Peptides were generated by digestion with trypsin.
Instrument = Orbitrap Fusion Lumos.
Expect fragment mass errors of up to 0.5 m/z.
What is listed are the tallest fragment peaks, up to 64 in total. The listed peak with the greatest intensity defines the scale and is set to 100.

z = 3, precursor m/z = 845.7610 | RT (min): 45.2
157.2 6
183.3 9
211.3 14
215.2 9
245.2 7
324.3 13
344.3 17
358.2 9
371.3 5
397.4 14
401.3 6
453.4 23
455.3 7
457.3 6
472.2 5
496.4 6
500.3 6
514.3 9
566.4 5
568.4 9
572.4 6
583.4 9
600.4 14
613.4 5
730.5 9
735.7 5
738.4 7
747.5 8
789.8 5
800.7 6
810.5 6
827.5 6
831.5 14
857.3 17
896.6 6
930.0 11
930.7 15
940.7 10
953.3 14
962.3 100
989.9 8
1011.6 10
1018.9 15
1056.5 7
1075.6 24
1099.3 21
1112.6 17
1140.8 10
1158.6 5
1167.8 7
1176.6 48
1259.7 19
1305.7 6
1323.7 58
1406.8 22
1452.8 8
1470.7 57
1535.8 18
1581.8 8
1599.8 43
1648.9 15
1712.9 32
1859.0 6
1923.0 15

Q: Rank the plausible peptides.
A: GVVDELPILEFFTDETM[+15.9949]SVHLK (99%)

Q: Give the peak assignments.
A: b2 157.2; b4 371.3; y3 397.4; y4 496.4; b5 500.3; y5-NH3 566.4; y5 583.4; b6 613.4; y6 730.5; y12++ 735.7; y13++ 800.7; y7 831.5; y14++ 857.3; y16++ 962.3; b18-H2O++ 1011.6; y17++ 1018.9; y9 1075.6; y19++ 1140.8; y10-H2O 1158.6; y10 1176.6; y11-H2O 1305.7; y11 1323.7; y12-H2O 1452.8; y12 1470.7; y13-H2O 1581.8; y13 1599.8; y14 1712.9; y16 1923.0

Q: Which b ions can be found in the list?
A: b2, b4, b5 and b6.